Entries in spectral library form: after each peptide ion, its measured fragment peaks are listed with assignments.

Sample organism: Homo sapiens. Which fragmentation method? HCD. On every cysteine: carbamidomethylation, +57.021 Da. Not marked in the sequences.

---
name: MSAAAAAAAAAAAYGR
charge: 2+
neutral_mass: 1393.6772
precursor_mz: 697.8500
mz: [112.275, 115.640, 129.102, 157.097, 166.747, 169.098, 175.119, 176.485, 185.093, 201.069, 201.086, 212.103, 214.118, 230.112, 232.143, 236.264, 264.919, 266.152, 272.106, 283.140, 284.009, 284.161, 290.116, 295.011, 296.149, 301.151, 305.991, 319.011, 324.145, 337.022, 354.178, 356.194, 361.154, 372.186, 395.203, 425.215, 427.229, 432.193, 466.236, 485.217, 498.263, 518.977, 537.277, 556.251, 608.316, 679.353, 750.387, 821.426, 892.465, 914.462, 963.496, 1034.544, 1105.573]
height: [3.3, 3.5, 3.7, 23.7, 3.9, 6.2, 10.5, 4.3, 22.4, 11.3, 5.2, 7.7, 22.5, 10.2, 4.8, 6.1, 5.6, 7.5, 31.8, 10.1, 8.5, 12.2, 24.5, 7.0, 5.6, 11.6, 42.4, 11.1, 10.2, 26.6, 26.9, 24.3, 7.1, 7.3, 6.0, 14.0, 25.5, 8.7, 7.5, 6.3, 7.5, 10.0, 22.4, 7.0, 25.1, 58.0, 81.4, 100.0, 87.0, 7.3, 91.7, 59.9, 11.6]
ion: [null, null, null, null, null, null, "y1", null, null, "b2-H2O", null, "int. SAA-H2O", "int. AAA", "int. SAA", "y2", null, null, null, "b3-H2O", null, null, null, "b3", null, null, "int. SAAA", null, null, null, null, null, null, "b4", null, "y3", null, null, "b5", "y4", "b6-H2O", null, null, "y5", "b7-H2O", "y6", "y7", "y8", "y9", "y10", null, "y11", "y12", "y13"]
How sure: very high

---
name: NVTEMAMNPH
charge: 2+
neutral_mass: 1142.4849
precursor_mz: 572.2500
mz: [110.072, 120.081, 127.087, 129.102, 133.061, 141.102, 147.113, 156.077, 169.097, 173.128, 183.112, 185.092, 186.123, 188.092, 197.091, 200.139, 201.123, 203.102, 204.134, 206.102, 213.087, 214.118, 227.066, 228.136, 231.097, 235.119, 244.092, 245.076, 253.129, 259.091, 276.164, 297.155, 315.165, 317.219, 342.128, 343.160, 347.192, 361.199, 362.136, 367.171, 373.136, 411.222, 418.229, 439.230, 446.259, 489.266, 498.210, 534.263, 534.594, 554.280, 557.771, 569.247, 623.316, 678.839, 683.293, 689.343, 700.286, 713.337, 743.353, 746.365, 752.359, 802.425, 829.317, 846.363, 875.403, 930.376, 931.473, 932.501, 945.434, 1003.502, 1039.441, 1045.521, 1046.500]
height: [2.1, 1.2, 2.1, 4.0, 3.9, 3.4, 2.2, 6.2, 5.7, 1.4, 1.6, 4.0, 23.2, 2.8, 2.3, 1.4, 1.5, 1.4, 2.2, 1.9, 2.4, 11.5, 1.6, 1.1, 3.4, 5.4, 3.1, 1.4, 14.5, 1.2, 1.8, 2.1, 2.0, 1.5, 1.6, 1.7, 1.2, 2.9, 1.3, 2.0, 1.2, 1.7, 1.3, 2.2, 1.3, 1.6, 3.4, 1.4, 1.3, 100.0, 1.3, 3.8, 1.4, 1.9, 1.4, 4.6, 4.0, 1.8, 1.9, 1.6, 2.5, 4.4, 2.2, 3.6, 1.4, 7.9, 2.7, 1.1, 2.7, 1.4, 1.3, 2.0, 1.3]
ion: ["imm(H)", null, null, null, null, null, null, "y1", null, null, null, null, "a2", null, "b2-NH3", null, null, null, null, null, null, "b2", null, null, null, "y2-H2O", null, null, "y2", null, null, "b3-H2O", "b3", null, null, null, null, null, "int. TEM", "y3", null, null, null, null, null, null, "y4", null, null, null, null, "y5", null, null, null, null, "y6", null, null, null, null, null, null, null, null, "y8", null, null, null, null, null, null, null]
How sure: very high

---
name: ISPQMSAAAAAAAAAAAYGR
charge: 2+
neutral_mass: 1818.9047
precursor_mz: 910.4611
mz: [115.086, 118.031, 119.293, 120.080, 129.102, 136.075, 175.120, 185.093, 198.125, 215.111, 226.119, 231.099, 235.120, 243.146, 253.130, 272.927, 345.211, 356.195, 357.160, 395.203, 408.013, 426.182, 426.236, 444.190, 466.237, 515.232, 533.876, 537.272, 559.573, 586.266, 608.316, 657.301, 673.297, 679.356, 750.378, 752.362, 777.387, 786.391, 810.401, 821.427, 892.468, 949.201, 963.499, 1034.540, 1105.575, 1176.613, 1263.646, 1264.628, 1394.686, 1522.757]
height: [3.9, 2.9, 3.4, 5.8, 4.4, 7.9, 4.7, 7.8, 4.8, 4.1, 80.6, 4.9, 6.3, 10.2, 9.8, 5.2, 6.0, 5.8, 22.7, 6.1, 4.9, 8.8, 9.1, 23.1, 10.2, 6.9, 5.9, 7.2, 6.6, 7.5, 23.4, 6.9, 7.5, 27.0, 35.8, 8.0, 10.9, 7.8, 28.8, 61.9, 65.8, 7.3, 87.4, 100.0, 79.7, 58.5, 69.0, 21.2, 30.4, 8.1]
ion: [null, null, null, null, null, "imm(Y)", "y1", "int. SP", "int. PQ-CO", "y2-NH3", "int. PQ", null, null, null, null, null, null, null, "int. PQM", "y3", null, null, "b4", "int. SPQM", "y4", "int. PQMSA", null, "y5", null, "int. PQMSAA", "y6", null, null, "y7", "y8", null, null, "b8", "y18++", "y9", "y10", null, "y11", "y12", "y13", "y14", "y15", null, "y16", "y17"]
How sure: very high

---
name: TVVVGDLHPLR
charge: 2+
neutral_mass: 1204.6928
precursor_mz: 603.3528
mz: [101.071, 102.055, 110.071, 112.076, 120.066, 120.081, 128.107, 129.102, 130.086, 133.086, 136.076, 141.102, 143.081, 143.118, 147.113, 158.092, 159.076, 159.092, 169.097, 169.134, 170.060, 171.076, 171.113, 171.149, 173.128, 175.119, 183.113, 185.092, 185.165, 187.071, 198.087, 199.144, 199.180, 201.123, 211.107, 213.087, 215.139, 216.098, 227.175, 228.134, 229.118, 235.108, 240.098, 242.150, 244.166, 255.169, 260.197, 270.181, 282.182, 288.203, 300.192, 302.098, 331.168, 343.161, 345.167, 368.227, 371.191, 385.256, 401.709, 404.227, 423.199, 444.257, 453.762, 493.199, 503.298, 511.251, 519.289, 522.322, 523.318, 549.297, 581.315, 582.311, 621.334, 632.376, 635.399, 689.327, 722.348, 728.387, 728.879, 750.429, 756.425, 760.410, 763.906, 767.392, 792.403, 793.377, 802.408, 807.446, 838.429, 858.497, 881.451, 906.515, 907.530, 908.518, 937.503, 980.479, 988.556, 1005.584, 1008.475, 1021.474]
height: [8.4, 5.7, 10.9, 3.4, 2.6, 13.7, 2.8, 12.6, 5.4, 2.7, 7.4, 5.2, 2.7, 7.7, 9.1, 3.0, 5.5, 11.3, 3.4, 2.7, 4.0, 6.9, 4.6, 16.0, 100.0, 21.1, 2.4, 2.8, 2.4, 7.1, 3.5, 9.6, 7.4, 96.5, 2.8, 4.3, 2.4, 5.6, 4.6, 5.7, 2.7, 2.8, 2.4, 2.4, 2.6, 4.5, 3.1, 4.0, 2.4, 5.9, 26.0, 6.9, 4.5, 3.5, 2.9, 3.8, 3.7, 25.2, 4.8, 7.0, 3.1, 6.3, 12.6, 3.3, 7.7, 2.4, 6.8, 12.0, 2.9, 2.5, 4.7, 2.4, 4.3, 4.5, 31.1, 2.4, 3.1, 3.1, 2.9, 6.9, 6.4, 4.0, 3.6, 6.3, 4.2, 3.8, 4.5, 51.1, 7.5, 2.5, 5.1, 40.5, 17.9, 2.9, 3.9, 4.7, 3.8, 37.5, 3.4, 3.4]
ion: [null, null, "imm(H)", null, null, null, null, null, null, null, null, null, null, null, null, "y1-NH3", null, null, null, null, null, null, null, "int. VV-CO", "a2", "y1", "b2-H2O", null, null, null, null, "int. VV", null, "b2", null, null, null, null, null, null, "int. DL", null, null, null, null, null, null, null, "b3-H2O", "y2", "b3", null, null, null, null, "y3-NH3", "int. VVGD", "y3", null, "y7++", "int. GDLH", null, "y8++", null, "y9++", null, null, null, null, null, null, null, null, null, "y5", null, null, null, null, "y6", null, null, null, null, null, null, null, "y7", null, null, null, "y8", null, null, null, null, "y9-NH3", "y9", null, null]
How sure: very high

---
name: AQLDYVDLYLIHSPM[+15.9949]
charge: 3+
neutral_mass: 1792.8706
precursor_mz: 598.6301
mz: [136.076, 143.118, 155.127, 166.050, 166.054, 173.129, 183.077, 183.149, 185.092, 185.128, 187.108, 187.144, 199.108, 200.103, 201.123, 212.165, 215.103, 215.139, 217.082, 221.129, 225.098, 229.118, 230.175, 233.165, 235.144, 242.150, 249.124, 249.160, 251.103, 251.150, 263.106, 263.139, 277.155, 279.098, 284.197, 313.187, 318.145, 338.182, 350.138, 355.234, 357.067, 357.176, 357.187, 364.234, 369.189, 378.166, 387.163, 392.182, 405.188, 417.245, 423.198, 428.214, 438.718, 440.323, 451.267, 463.255, 469.187, 486.232, 487.197, 491.250, 493.193, 505.266, 527.299, 545.342, 563.284, 574.250, 582.270, 588.267, 591.277, 600.281, 606.277, 614.329, 649.366, 659.340, 677.314, 684.296, 690.346, 695.354, 702.306, 713.365, 725.438, 729.452, 730.455, 745.398, 769.344, 770.336, 794.369, 805.372, 807.399, 828.439, 832.428, 842.441, 849.374, 858.418, 876.428, 900.560, 918.456, 989.512, 1081.523, 1104.538]
height: [100.0, 2.0, 3.9, 5.2, 5.6, 4.1, 17.2, 5.0, 3.5, 6.0, 2.1, 5.1, 2.2, 35.7, 12.1, 16.3, 2.1, 5.7, 1.9, 7.9, 7.3, 9.2, 7.1, 5.4, 5.0, 3.7, 5.2, 8.9, 5.2, 5.4, 35.4, 4.1, 5.8, 8.3, 3.6, 6.5, 2.1, 11.1, 26.3, 10.5, 6.6, 3.5, 7.9, 6.2, 4.4, 10.2, 4.2, 15.0, 1.9, 2.1, 4.4, 9.9, 5.5, 6.3, 17.7, 3.5, 7.6, 3.5, 27.3, 1.9, 5.1, 1.9, 5.6, 3.5, 5.2, 2.1, 6.9, 2.0, 18.8, 34.1, 11.1, 14.3, 4.4, 1.9, 3.5, 4.4, 9.4, 9.2, 2.0, 42.9, 4.8, 1.9, 49.0, 4.5, 1.9, 3.7, 1.9, 25.6, 4.6, 4.8, 21.1, 3.7, 4.5, 3.7, 31.8, 5.8, 14.5, 6.3, 3.7, 11.7]
ion: ["imm(Y)", null, null, null, "y1", null, "b2-NH3", null, "int. SP", null, "int. VD-CO", null, "y2-CH4SO", "b2", "int. LD-CO", null, "int. VD", null, null, null, "int. HS", "int. LD", null, null, "int. YV-CO", "int. QL", null, "int. LY-CO", "int. DY-CO", "int. IH", "y2", "int. YV", "int. LY", "int. DY", null, "b3", null, "int. IHS", "y3", null, null, "int. QLD", "y6++", "int. LIH", null, "int. DYV", null, "int. LDY", null, null, "y4-CH4SO", "b4", "y7++", null, "int. LIHS", null, "y4-H2O", null, "y4", "int. LDYV", "int. DYVD", "int. DLYL", "int. YLIH", null, "a5", "b5-NH3", "y5-H2O", null, "b5", "y5", null, null, "y6-CH4SO", null, null, null, "b6", "y6-H2O", null, "y6", null, null, null, null, null, null, null, "b7", null, null, null, null, null, "y7-H2O", "y7", null, "b8", "y8", "b9", "y9"]
How sure: very high